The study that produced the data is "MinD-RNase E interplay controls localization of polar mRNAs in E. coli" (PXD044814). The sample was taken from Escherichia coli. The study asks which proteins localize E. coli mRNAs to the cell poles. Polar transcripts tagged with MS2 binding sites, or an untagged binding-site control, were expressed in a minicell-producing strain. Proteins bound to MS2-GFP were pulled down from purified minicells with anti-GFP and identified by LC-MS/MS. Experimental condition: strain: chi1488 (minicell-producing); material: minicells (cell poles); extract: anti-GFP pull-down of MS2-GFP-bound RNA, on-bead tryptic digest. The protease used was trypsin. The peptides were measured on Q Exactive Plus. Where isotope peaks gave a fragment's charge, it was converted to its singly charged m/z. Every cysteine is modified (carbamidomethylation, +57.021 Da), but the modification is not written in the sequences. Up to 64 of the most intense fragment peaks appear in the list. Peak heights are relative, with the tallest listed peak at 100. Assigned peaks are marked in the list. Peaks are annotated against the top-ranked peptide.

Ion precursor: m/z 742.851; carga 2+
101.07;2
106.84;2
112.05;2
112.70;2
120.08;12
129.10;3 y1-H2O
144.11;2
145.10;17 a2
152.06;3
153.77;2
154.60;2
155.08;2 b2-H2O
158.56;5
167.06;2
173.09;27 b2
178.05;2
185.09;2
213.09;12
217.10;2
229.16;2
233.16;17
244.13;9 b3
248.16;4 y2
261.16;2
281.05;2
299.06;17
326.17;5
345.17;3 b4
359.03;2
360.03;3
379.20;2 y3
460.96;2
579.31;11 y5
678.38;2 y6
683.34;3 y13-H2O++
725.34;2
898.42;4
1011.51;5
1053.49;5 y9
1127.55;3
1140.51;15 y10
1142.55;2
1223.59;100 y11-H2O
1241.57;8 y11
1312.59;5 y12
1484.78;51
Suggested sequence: TAATSDEMVSLMTK
Assignment confidence: confident
Lower-ranked matches: none
PTMs: none
Chemical formula: C60H105N15O24S2
Calculated monoisotopic mass: 1483.6898 Da
Protein: Bifunctional polyhydroxybutyrate synthase / ABC transporter periplasmic binding protein (ydcS, P76108)
Measured neutral mass: 1483.687 Da